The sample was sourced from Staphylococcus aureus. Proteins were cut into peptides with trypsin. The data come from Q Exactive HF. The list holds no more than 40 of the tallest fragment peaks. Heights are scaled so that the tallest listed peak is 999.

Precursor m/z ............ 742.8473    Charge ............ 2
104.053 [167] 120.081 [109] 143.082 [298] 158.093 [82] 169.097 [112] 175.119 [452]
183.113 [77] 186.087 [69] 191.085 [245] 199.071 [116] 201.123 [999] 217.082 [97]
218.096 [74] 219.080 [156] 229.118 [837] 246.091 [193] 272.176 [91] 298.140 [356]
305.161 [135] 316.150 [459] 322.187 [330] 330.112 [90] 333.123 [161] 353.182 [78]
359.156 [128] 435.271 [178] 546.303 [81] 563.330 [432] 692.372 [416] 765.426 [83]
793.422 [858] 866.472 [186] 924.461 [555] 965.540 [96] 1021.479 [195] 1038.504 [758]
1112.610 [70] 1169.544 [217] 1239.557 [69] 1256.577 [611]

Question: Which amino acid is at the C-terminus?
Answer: Arginine (R)

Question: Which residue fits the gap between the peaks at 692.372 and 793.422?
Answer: The separation is 101.050, consistent with threonine (T) at residue mass 101.048.

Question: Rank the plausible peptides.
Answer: VESMNMTEQIFR (very strong, 99%)

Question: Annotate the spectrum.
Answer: M immonium (104.05), F immonium (120.08), y1-NH3 (158.09), y1 (175.12), internal-SM-CO (191.09), internal-ES-H2O (199.07), a2 (201.12), internal-ES (217.08), internal-MN-CO (218.10), internal-SM (219.08), b2 (229.12), internal-MN (246.09), b3-H2O (298.14), y2-NH3 (305.16), b3 (316.15), y2 (322.19), internal-SMN (333.12), internal-TEQ (359.16), y3 (435.27), y4-NH3 (546.30), y4 (563.33), y5 (692.37), y6 (793.42), y7 (924.46), y8-NH3 (1021.48), y8 (1038.50), y9 (1169.54), y10-NH3 (1239.56), y10 (1256.58)

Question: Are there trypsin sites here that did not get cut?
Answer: Count: 0.

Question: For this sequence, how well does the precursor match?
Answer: We calculate m/z 742.8472, so the error is +0.1 ppm.

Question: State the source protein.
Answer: Transcription termination/antitermination protein NusG (nusG, P0A095), residues 31 to 42.